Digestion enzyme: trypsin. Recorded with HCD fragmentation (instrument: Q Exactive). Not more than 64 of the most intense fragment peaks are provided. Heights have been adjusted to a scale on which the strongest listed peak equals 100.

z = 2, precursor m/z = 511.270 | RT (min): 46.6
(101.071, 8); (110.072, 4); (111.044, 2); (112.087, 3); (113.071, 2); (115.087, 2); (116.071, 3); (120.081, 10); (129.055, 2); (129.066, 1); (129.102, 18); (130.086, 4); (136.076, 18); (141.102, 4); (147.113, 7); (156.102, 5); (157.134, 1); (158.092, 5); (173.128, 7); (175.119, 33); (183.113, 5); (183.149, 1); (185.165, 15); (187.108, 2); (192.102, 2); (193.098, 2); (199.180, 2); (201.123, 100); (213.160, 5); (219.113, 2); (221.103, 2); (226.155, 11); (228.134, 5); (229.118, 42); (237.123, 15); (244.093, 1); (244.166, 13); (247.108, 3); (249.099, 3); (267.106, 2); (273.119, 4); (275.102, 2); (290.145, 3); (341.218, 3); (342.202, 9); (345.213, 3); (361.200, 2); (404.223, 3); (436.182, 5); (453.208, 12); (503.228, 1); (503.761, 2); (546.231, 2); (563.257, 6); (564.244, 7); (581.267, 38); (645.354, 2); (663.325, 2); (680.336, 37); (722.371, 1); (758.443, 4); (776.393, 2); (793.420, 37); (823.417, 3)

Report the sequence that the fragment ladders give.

With m/z 511.270 and charge 2+, the precursor has a neutral mass of 1020.525 Da.

y fragments, read from the C-terminus, starting with one water and one proton (19.018):
y1 175.119: +156.101 = R
y2 290.145: +115.026 = D
y3 453.208: +163.063 = Y
y4 581.267: +128.059 = Q
y5 680.336: +99.069 = V
y6 793.420: +113.084 = L/I
What is left from the last y ion to MH+: 228.11 = a gap that could be D + L/I, or E + V, or M + P

Starting from a proton (1.007), the b series reads from the N-terminus:
b2 229.118: +228.111 = a gap that could be D + L/I, or E + V, or M + P
b3 342.202: +113.084 = L/I

Partial sequence: [228.111]LVQYDR. Any L could be I.

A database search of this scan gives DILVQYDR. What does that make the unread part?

228.111 = DI (calculated 228.111)
Peptide mass: 1020.524 Da (calculated).

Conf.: very strong, 99%
Peaks accounted for: 101.071 is imm Q | 112.087 is imm R-NH3 | 136.076 is imm Y | 158.092 is y1-NH3 | 175.119 is y1 | 185.165 is int(LV-CO) | 201.123 is a2 | 213.160 is int(LV) | 228.134 is int(VQ) | 229.118 is b2 | 273.119 is y2-NH3 | 290.145 is y2 | 341.218 is int(LVQ) | 342.202 is b3 | 436.182 is y3-NH3 | 453.208 is y3 | 563.257 is y4-H2O | 564.244 is y4-NH3 | 581.267 is y4 | 680.336 is y5 | 776.393 is y6-NH3 | 793.420 is y6